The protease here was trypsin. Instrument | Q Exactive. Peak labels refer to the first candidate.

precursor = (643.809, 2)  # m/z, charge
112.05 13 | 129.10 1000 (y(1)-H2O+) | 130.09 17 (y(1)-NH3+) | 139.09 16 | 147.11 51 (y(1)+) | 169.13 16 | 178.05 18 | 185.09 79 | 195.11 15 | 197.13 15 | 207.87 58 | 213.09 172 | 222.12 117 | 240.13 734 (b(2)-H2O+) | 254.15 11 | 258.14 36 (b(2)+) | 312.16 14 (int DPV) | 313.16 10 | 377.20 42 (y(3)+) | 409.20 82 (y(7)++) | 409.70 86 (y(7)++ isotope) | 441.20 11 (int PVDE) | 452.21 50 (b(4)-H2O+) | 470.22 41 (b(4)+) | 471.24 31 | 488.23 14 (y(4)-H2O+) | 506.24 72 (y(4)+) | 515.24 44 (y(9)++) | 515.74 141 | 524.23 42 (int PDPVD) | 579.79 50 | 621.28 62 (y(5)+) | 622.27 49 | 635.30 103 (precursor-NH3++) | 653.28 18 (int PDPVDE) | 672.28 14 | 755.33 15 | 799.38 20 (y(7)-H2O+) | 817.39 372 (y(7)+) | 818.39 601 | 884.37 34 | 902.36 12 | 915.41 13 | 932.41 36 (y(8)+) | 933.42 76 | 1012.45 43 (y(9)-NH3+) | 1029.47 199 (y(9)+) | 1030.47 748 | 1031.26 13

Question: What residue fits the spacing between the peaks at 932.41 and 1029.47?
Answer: For a gap of 97.06, the match is proline (P), with residue mass 97.05.

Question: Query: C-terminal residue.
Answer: Lysine, i.e. K.

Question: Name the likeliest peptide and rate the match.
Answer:
1) EKPDPVDETEK (very high)

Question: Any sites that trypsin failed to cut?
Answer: No missed cleavages.